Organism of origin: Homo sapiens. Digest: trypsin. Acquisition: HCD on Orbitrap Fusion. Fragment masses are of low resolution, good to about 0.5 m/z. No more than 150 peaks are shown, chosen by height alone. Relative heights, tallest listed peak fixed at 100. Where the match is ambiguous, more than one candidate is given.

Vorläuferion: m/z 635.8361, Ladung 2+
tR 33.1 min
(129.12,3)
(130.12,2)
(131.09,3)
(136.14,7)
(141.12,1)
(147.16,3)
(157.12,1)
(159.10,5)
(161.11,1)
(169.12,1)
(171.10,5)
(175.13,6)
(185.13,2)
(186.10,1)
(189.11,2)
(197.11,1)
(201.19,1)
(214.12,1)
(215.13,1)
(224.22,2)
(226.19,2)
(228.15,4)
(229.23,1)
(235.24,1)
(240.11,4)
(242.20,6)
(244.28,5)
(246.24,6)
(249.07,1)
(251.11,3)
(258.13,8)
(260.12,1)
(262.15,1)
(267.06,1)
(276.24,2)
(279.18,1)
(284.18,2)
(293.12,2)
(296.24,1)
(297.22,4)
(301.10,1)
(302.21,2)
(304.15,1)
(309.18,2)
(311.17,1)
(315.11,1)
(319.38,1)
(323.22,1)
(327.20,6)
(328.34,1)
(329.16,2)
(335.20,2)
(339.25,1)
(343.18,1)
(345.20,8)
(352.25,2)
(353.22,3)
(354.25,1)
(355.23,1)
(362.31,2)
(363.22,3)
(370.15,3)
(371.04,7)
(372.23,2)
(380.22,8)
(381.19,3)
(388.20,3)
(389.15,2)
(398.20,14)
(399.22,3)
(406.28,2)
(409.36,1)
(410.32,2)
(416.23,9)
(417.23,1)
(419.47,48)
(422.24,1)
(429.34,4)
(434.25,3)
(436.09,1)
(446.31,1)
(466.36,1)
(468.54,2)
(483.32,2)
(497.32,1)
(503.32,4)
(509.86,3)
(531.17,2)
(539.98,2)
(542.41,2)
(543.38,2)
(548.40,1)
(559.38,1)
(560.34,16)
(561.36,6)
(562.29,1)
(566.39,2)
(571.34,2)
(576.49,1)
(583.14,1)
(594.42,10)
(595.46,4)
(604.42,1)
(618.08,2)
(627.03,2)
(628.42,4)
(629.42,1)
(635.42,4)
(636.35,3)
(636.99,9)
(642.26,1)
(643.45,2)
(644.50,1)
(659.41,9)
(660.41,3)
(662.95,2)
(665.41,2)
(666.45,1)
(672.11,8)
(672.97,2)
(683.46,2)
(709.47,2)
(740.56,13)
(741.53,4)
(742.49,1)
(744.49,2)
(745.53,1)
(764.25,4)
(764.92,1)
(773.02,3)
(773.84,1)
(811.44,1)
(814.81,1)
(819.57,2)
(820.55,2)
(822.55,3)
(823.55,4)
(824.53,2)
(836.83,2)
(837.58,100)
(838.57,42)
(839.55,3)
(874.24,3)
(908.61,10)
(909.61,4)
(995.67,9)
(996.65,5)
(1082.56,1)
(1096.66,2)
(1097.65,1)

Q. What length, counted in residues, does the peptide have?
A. Peptide length = 13 residues.

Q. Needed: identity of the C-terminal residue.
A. K, that is, lysine.

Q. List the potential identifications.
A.
* SSTSAPPTLGQPK (near certain)

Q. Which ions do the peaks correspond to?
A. y2 = 244.28; y4 = 429.34; y5 = 542.41; y6 = 643.45; y7 = 740.56; y8 = 837.58; y8++ = 419.47; y9 = 908.61; y10 = 995.67; b2 = 175.13; b4 = 363.22; b5 = 434.25; b7 = 628.42; y8-H2O = 819.57; b3-H2O = 258.13; b4-H2O = 345.20; b5-H2O = 416.23; a6 = 503.32; b5-H2O 13C = 417.23; b7 13C = 629.42; y6 13C = 644.50; y7 13C = 741.53; y8 13C = 838.57; y9 13C = 909.61; y10 13C = 996.65